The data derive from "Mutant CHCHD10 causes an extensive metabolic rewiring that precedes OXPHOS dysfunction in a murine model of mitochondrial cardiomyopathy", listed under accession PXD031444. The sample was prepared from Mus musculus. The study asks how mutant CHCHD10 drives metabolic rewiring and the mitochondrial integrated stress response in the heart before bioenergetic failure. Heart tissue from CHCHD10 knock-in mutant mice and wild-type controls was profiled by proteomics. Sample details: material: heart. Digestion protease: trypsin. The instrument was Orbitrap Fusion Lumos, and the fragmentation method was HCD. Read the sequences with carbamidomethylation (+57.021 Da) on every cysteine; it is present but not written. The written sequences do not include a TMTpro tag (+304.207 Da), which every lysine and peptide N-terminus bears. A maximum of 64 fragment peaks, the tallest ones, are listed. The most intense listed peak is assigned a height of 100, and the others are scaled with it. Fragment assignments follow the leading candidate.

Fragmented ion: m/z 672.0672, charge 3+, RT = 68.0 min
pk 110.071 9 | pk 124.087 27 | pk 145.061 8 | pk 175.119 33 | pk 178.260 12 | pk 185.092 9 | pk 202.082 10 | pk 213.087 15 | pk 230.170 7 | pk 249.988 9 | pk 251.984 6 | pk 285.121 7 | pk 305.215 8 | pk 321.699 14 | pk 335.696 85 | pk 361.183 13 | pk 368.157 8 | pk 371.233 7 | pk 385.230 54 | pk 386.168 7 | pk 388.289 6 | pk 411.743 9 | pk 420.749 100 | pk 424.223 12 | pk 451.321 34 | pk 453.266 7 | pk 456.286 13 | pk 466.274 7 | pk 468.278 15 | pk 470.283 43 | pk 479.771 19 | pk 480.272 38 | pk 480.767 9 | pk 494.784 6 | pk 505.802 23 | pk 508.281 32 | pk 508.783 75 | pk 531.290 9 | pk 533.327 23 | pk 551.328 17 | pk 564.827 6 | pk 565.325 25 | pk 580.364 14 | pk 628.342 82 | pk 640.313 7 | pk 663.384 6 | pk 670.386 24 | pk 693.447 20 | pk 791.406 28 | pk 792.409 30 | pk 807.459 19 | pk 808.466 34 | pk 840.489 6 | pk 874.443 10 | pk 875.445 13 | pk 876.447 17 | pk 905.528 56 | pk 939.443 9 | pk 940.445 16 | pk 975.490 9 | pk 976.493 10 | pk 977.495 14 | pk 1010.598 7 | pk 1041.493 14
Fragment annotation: 451.321: y1 +K, 580.364: y2 +E, 693.447: y3 +L, 905.528: y5 +PD, 453.266: y5++, 533.327: b2 +LN[Deamidated], 670.386: b3 +H, 335.696: b3++, 385.230: b4++ +V, 840.489: b5 +A, 420.749: b5++, 470.283: b6++ +V, 1010.598: b7 +A, 505.802: b7++, 411.743: b5-H2O++, 185.092: internal-PD-CO, 213.087: internal-PD, 110.071: immonium H, 305.215: cleaved tag
Leading candidate: LN[Deamidated]HVAVAVPDLEK
How sure: 98%
Elemental formula: C79[13C]14H154N18[15N]4O26 | Theoretical neutral mass: 2013.1756 Da | Explained intensity: 41% | Cleavages seen: 10 of 12 | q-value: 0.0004 | From protein: Methylmalonyl-CoA epimerase, mitochondrial (Mcee, Q9D1I5) | Location: 50-62 | Species: Mus musculus